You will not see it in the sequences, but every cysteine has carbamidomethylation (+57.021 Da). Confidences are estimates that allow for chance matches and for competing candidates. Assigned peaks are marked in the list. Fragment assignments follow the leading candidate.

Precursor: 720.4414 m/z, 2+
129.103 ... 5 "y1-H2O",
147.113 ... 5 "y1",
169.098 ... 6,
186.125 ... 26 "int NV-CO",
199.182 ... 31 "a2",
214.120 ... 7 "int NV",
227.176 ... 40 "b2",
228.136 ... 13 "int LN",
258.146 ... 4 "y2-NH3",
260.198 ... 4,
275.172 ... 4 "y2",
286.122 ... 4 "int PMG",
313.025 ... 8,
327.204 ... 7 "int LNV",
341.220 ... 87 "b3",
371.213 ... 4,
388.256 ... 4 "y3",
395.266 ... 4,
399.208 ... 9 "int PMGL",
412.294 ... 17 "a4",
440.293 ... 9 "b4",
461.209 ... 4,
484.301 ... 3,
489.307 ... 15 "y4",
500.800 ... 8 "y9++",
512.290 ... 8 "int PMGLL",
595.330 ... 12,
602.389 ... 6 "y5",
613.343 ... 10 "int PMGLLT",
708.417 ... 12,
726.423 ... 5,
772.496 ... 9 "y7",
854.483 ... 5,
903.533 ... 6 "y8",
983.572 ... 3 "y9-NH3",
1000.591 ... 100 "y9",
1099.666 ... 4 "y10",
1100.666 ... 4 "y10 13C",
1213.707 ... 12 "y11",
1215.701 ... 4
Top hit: ILNVPMGLLTIQK, 99%
Mods: none; Formula: C66H118N16O17S; Calculated mass: 1438.8582 Da; Error: +7.0 ppm; Bond coverage: 10 of 12; Protein: Dedicator of cytokinesis protein 1 (DOCK1, Q14185); Residues: 825-837; Measured neutral mass: 1438.868 Da

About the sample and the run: The analysed material came from Homo sapiens. Spectra were acquired by HCD fragmentation.